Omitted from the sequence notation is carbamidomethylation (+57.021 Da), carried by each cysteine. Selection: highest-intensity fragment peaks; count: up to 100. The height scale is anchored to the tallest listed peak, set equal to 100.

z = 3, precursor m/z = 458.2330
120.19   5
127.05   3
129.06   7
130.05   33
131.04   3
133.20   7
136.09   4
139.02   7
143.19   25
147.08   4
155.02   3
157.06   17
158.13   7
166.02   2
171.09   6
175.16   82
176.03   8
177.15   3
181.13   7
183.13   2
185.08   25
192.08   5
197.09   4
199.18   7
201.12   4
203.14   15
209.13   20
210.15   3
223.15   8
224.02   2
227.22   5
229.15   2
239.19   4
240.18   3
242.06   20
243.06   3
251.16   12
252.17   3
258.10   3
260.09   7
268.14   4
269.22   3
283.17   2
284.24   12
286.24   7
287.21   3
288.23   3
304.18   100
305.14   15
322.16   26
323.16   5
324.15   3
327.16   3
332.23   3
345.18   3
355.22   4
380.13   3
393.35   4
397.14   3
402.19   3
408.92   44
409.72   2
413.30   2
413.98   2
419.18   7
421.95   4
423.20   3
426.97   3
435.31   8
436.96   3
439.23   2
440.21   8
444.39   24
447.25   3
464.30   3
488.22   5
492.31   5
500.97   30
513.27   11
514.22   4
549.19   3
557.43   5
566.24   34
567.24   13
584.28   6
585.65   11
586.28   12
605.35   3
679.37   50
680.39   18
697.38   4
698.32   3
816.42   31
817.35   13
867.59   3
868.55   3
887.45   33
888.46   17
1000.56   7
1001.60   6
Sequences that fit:
1) LKMSRY[+79.9663]LPER [0.85]
2) LKMS[+79.9663]RYLPER [0.05]
The doubt is over which residue is modified.
PTMs: phosphorylation on Y6
Theoretical neutral mass: 1371.6734 Da
Precursor mass error: +2.7 ppm
Share of listed intensity explained: 28%
Bond coverage: 4 of 9
Precursor neutral mass: 1371.677 Da
Peak annotations (best match): 175.16 = y1, 304.18 = y2, 1000.56 = y7, 500.97 = y7(2+), 566.24 = y8(2+), 242.06 = b2, 157.06 = y1-H2O

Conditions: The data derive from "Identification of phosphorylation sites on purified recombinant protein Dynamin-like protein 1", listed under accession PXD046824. The material is from Homo sapiens. Sample conditions: material: purified recombinant Drp1 protein; extract: in-gel trypsin digest. The peptides were measured on Orbitrap Fusion. Fragment masses are of low resolution, good to about 0.5 m/z.